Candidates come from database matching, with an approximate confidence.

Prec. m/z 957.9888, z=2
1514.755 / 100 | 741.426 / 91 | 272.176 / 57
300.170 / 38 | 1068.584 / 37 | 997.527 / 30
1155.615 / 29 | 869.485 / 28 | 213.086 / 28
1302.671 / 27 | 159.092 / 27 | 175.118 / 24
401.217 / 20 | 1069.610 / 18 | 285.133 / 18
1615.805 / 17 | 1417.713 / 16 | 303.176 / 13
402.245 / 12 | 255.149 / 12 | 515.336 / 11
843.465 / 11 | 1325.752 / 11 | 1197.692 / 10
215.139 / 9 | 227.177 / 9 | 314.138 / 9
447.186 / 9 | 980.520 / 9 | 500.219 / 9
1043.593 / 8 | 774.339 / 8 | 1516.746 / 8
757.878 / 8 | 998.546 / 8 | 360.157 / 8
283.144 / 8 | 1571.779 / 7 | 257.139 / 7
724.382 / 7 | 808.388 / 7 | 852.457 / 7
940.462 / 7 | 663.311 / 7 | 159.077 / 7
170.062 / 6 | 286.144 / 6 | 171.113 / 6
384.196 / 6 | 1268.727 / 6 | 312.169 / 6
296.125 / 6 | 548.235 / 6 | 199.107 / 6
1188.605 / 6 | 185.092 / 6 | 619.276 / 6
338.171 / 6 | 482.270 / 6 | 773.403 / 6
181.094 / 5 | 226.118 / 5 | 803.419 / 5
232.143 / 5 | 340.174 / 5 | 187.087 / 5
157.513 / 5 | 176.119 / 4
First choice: WLTPDFSAQQPELVQR
Estimated confidence: 99%
Mods: none; Chemical formula: C87H131N23O26; Mass error: -0.3 ppm; Matched intensity: 70%; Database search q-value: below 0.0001; From protein: 3-oxoadipate enol-lactonase (catD2, Q1LE88); Organism: Cupriavidus metallidurans; Order taken from the database: W1-L2, P11-E12
Assigned peaks: 1514.755 is y13, 741.426 is y6, 272.176 is a2, 300.170 is b2, 1068.584 is y9, 997.527 is y8, 1155.615 is y10, 869.485 is y7, 213.086 is int(PD), 1302.671 is y11, 159.092 is immonium W, 175.118 is y1, 401.217 is b3, 1615.805 is y14, 1417.713 is y12, 303.176 is y2, 402.245 is y3, 515.336 is y4, 215.139 is int(LT), 447.186 is int(PDFS), 980.520 is y8-NH3, 757.878 is y13^2, 360.157 is int(PDF), 852.457 is y7-NH3, 159.077 is int(SA), 171.113 is int(TP-CO), 199.107 is int(TP), 185.092 is int(PD-CO), 226.118 is int(QP)

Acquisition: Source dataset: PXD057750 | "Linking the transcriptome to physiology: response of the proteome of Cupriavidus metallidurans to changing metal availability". The origin of the sample is Cupriavidus metallidurans CH34. The enzyme used for digestion was trypsin. Note that the data were acquired on Orbitrap Exploris 480 with HCD fragmentation.